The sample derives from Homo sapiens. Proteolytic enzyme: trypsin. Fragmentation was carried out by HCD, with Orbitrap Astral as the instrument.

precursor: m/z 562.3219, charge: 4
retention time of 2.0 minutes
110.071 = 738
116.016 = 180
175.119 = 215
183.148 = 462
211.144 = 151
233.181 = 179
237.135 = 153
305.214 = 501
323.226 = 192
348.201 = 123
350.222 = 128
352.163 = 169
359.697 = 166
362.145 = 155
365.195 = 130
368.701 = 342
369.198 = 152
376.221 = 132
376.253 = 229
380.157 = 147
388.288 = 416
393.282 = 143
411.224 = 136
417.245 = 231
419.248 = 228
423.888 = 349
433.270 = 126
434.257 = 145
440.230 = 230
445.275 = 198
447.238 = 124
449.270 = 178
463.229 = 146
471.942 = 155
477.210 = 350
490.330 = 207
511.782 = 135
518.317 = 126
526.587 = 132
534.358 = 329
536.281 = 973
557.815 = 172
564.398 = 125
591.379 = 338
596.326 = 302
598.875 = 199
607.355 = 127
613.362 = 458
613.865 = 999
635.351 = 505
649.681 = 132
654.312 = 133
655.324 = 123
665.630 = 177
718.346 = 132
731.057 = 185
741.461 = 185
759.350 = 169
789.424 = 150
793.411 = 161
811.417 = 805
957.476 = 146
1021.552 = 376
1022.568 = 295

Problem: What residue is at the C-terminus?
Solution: R (arginine).

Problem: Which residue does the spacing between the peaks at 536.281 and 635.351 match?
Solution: A difference of 99.070 is observed; it matches valine (V), residue mass 99.068.

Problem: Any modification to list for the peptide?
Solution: Reportable modification: yes; a TMTpro tag on the N-terminus, carbamidomethylation on C2 and a TMTpro tag on K6.

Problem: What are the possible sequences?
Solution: [TMTpro]-AC[Carbamidomethyl]VTGK[TMTpro]PISQGGIHGR
How sure: firm, 99%

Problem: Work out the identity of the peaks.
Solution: 110.07 H immonium | 175.12 y1 | 305.21 cleaved tag | 365.20 int(GGIH) | 369.20 y3 | 376.25 b1 | 536.28 b2 | 557.82 prec-H2O++++ | 591.38 int(TGK[TMTpro]) | 596.33 y6 | 607.36 a3 | 613.36 b6++ | 635.35 b3 | 793.41 b5 | 811.42 y8 | 1021.55 y10